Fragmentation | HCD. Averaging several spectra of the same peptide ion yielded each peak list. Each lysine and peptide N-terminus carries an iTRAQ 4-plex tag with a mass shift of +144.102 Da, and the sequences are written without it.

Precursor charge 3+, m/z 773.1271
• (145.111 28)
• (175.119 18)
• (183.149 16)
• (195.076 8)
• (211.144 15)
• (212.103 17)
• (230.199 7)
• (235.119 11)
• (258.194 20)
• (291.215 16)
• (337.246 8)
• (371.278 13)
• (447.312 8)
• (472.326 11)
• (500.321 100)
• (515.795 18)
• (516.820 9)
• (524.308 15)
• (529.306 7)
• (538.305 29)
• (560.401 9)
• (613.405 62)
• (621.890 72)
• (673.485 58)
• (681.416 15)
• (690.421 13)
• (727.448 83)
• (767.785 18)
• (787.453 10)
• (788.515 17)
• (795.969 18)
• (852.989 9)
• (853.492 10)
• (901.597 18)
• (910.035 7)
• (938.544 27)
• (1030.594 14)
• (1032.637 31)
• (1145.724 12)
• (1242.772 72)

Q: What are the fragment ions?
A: b3+ (500.321), b5+ (727.448), y9+ (1242.772), y9++ (621.890), b4+ (613.405), y4+ (673.485), y7+ (1032.637), b8++ (538.305), cleaved tag (145.111), b7+ (938.544), b1+ (258.194), y6+ (901.597), y1+ (175.119), y12++ (795.969), int. NP (212.103), y5+ (788.515), int. PI-CO (183.149), y10-H2O++ (681.416), int. PI (211.144), y16++ (1030.594), y10++ (690.421), b2+ (371.278), y8+ (1145.724), int. HP (235.119), a3+ (472.326), y13++ isotope (853.492), y12-NH3++ (787.453), y7++ (516.820), y13++ (852.989), y3+ (560.401), y4++ (337.246), y2+ (447.312), a1+ (230.199)

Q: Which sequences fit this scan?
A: ILEINPNHPIMIDLLKR [0.99]

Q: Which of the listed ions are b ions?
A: b1, b2, b3, b4, b5, b7 and b8.

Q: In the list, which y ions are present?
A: y1, y2, y3, y4, y5, y6, y7, y8, y9, y10, y12, y13 and y16.

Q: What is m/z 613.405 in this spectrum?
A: Peak at m/z 613.405, assigned b4+: the first 4 residues (ILEI), charge 1+.